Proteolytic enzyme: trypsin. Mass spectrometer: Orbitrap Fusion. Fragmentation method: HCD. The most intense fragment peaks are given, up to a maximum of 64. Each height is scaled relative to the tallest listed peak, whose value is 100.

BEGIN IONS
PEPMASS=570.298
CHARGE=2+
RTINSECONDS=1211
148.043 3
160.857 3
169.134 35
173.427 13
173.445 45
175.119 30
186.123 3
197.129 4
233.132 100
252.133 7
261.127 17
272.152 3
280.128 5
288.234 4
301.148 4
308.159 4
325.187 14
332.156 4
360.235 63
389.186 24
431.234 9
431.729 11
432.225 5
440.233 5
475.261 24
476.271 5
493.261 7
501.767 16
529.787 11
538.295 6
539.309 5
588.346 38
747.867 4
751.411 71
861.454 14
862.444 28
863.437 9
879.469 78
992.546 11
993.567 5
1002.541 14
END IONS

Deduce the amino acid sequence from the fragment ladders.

Since the precursor at m/z 570.298 has charge 2+, its neutral mass is 1138.581 Da.

y series read C-terminus first; origin at water plus a proton (19.018):
y1 175.119: +156.101 = R
y3 360.235: +185.116 = possibly G + K (order not shown)
y4 475.261: +115.026 = D
y5 588.346: +113.085 = L/I
y6 751.411: +163.065 = Y
y7 879.469: +128.058 = Q
y8 992.546: +113.077 = L/I
Step from the final y ion to the whole peptide (MH+): 147.04 = M(+15.99)

b series | from N-terminus | start H+ (1.007):
b2 261.127: +260.120 = possibly L/I + M(+15.99), or P + Y (order not shown)
b3 389.186: +128.059 = Q

Result: M(+15.99)LQYLD<gap 185.116>R, incomplete where a mass is shown. Any L could be I.

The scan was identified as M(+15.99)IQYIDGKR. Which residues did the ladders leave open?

- GK: calculated 185.116, observed 185.116
Calculated mass 1138.580 Da; observed 1138.581 Da.

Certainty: 99%
Assigned peaks: y1 at 175.12, y3 at 360.24, y4 at 475.26, y5 at 588.35, y6 at 751.41, y7 at 879.47, y7++ at 440.23, y8 at 992.55, b2 at 261.13, b3 at 389.19, y7-H2O at 861.45, y7-NH3 at 862.44, y7-H2O++ at 431.23, y7-NH3++ at 431.73, b2-CH4SO at 197.13, b3-CH4SO at 325.19, a2 at 233.13, precursor-CH4SO++ at 538.30, int(GK) at 186.12, int(DGK) at 301.15